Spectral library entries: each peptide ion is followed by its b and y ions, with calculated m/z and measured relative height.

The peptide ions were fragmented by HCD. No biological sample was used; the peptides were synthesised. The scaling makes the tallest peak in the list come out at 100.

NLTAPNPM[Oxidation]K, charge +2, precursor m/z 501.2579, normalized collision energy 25
147.113   2 y1
228.134   48 b2
294.148   1 y2
301.652   6 y5^2+
329.182   10 b3
337.171   1 y6^2+
387.694   1 y7^2+
391.201   12 y3
400.219   3 b4
444.236   3 y8^2+
497.272   1 b5
505.244   2 y4
602.297   50 y5
611.315   1 b6
673.334   33 y6
774.381   100 y7
855.403   1 b8
887.466   1 y8

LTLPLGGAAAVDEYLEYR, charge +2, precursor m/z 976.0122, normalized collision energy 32
175.119   16 y1
215.139   26 b2
328.223   3 b3
338.182   46 y2
425.276   10 b4
580.309   12 y4
595.381   2 b6
652.403   2 b7
707.336   1 y13^2+
723.440   2 b8
743.372   20 y5
763.878   2 y14^2+
794.477   1 b9
812.404   65 y15^2+
868.946   12 y16^2+
872.415   46 y6
987.442   51 y7
1086.510   49 y8
1157.547   62 y9
1228.584   57 y10
1299.622   21 y11
1356.643   37 y12
1413.664   100 y13
1526.749   23 y14
1623.801   47 y15
1736.885   2 y16
1837.933   1 y17

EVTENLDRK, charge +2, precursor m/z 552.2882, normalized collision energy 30
147.113   41 y1
229.118   30 b2
303.214   31 y2
418.241   20 y3
438.233   80 y7^2+
487.767   11 y8^2+
645.368   45 y5
774.410   33 y6
875.458   100 y7

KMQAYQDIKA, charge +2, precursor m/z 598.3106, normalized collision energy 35
218.150   100 y2
260.143   13 b2
331.234   30 y3
375.684   3 b6^2+
388.201   18 b3
446.261   9 y4
459.238   22 b4
553.787   3 b9^2+
574.320   9 y5
622.302   23 b5
737.383   7 y6
750.360   11 b6
808.420   12 y7
865.387   78 b7
936.479   13 y8
978.471   20 b8
1067.519   14 y9

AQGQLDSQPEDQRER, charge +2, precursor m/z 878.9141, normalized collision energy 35
175.119   18 y1
200.103   21 b2
257.124   8 b3
304.162   6 y2
385.183   9 b4
460.263   1 y3
465.225   11 y7^2+
498.267   4 b5
529.255   2 y8^2+
572.771   100 y9^2+
588.321   43 y4
613.294   7 b6
630.284   6 y10^2+
686.826   4 y11^2+
700.326   3 b7
703.348   6 y5
750.856   2 y12^2+
779.366   11 y13^2+
828.385   4 b8
832.391   1 y6
843.396   2 y14^2+
929.444   11 y7
1054.480   1 b10
1057.502   1 y8
1144.534   7 y9
1169.507   3 b11
1259.561   2 y10
1372.645   1 y11
1453.667   1 b13
1557.725   1 y13
1582.709   3 b14

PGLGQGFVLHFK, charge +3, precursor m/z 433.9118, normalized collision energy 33
147.113   45 y1
155.081   64 b2
268.166   51 b3
294.181   61 y2
325.187   29 b4
431.240   100 y3
510.267   29 b6
544.324   100 y4
643.393   61 y5
657.336   26 b7
847.482   38 y7

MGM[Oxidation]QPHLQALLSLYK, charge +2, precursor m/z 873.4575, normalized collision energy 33
147.113   57 y1
189.069   13 b2
310.176   100 y2
336.105   33 b3
423.260   22 y3
464.163   20 b4
470.212   3 b8^2+
505.731   20 b9^2+
510.292   49 y4
561.216   4 b5
562.273   22 b10^2+
593.353   10 y10^2+
618.815   7 b11^2+
623.376   20 y5
641.880   38 y11^2+
662.331   9 b12^2+
698.275   11 b6
705.909   3 y12^2+
718.873   2 b13^2+
736.460   12 y6
779.427   3 y13^2+
800.405   2 b14^2+
807.497   17 y7
807.937   7 y14^2+
811.359   15 b7
935.556   22 y8
939.418   12 b8
1010.455   18 b9
1048.640   23 y9
1123.539   20 b10
1185.699   12 y10
1236.623   11 b11
1282.752   56 y11
1323.655   10 b12
1410.810   2 y12
1436.739   4 b13
1599.802   2 b14

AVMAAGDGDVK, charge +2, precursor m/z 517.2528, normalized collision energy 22
147.113   3 y1
171.113   49 b2
246.181   8 y2
302.153   30 b3
361.208   1 y3
366.680   1 y8^2+
373.190   22 b4
418.230   4 y4
432.200   100 y9^2+
444.228   16 b5
481.734   5 y10^2+
501.249   2 b6
533.257   4 y5
590.278   51 y6
616.276   1 b7
661.315   63 y7
673.297   1 b8
732.352   67 y8
788.324   2 b9
863.393   83 y9
887.393   1 b10
962.461   1 y10

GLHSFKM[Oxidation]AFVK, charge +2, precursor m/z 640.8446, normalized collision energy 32
147.113   84 y1
171.113   6 b2
246.181   40 y2
308.172   94 b3
393.250   13 y3
395.204   35 b4
409.205   4 b7^2+
444.723   13 b8^2+
464.287   15 y4
487.262   8 y8^2+
518.258   29 b9^2+
542.272   10 b5
555.792   100 y9^2+
567.792   13 b10^2+
611.322   13 y5
612.334   13 y10^2+
670.367   9 b6
739.417   17 y6
817.403   5 b7
886.486   22 y7
888.440   12 b8
973.518   62 y8
1035.508   21 b9
1110.576   5 y9
1134.576   10 b10

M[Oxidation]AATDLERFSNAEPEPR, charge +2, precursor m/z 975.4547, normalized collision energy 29
175.119   7 y1
219.080   4 b2
272.172   100 y2
290.117   3 b3
498.267   58 y4
601.799   13 y10^2+
627.310   3 y5
698.347   3 y6
722.863   54 y12^2+
780.376   3 y13^2+
899.422   7 y8
901.937   5 y16^2+
904.419   3 b8
1046.490   7 y9
1452.642   22 b13
1559.745   2 y13
1678.738   19 b15

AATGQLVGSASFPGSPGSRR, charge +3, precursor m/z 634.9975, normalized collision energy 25
143.081   8 b2
175.119   3 y1
244.129   7 b3
407.220   5 y8^2+
429.209   5 b5
524.270   9 y10^2+
542.293   7 b6
559.789   3 y11^2+
603.305   11 y12^2+
631.815   100 y13^2+
641.362   5 b7
681.350   78 y14^2+
737.892   52 y15^2+
785.415   2 b9
801.921   15 y16^2+
830.432   37 y17^2+
880.956   28 y18^2+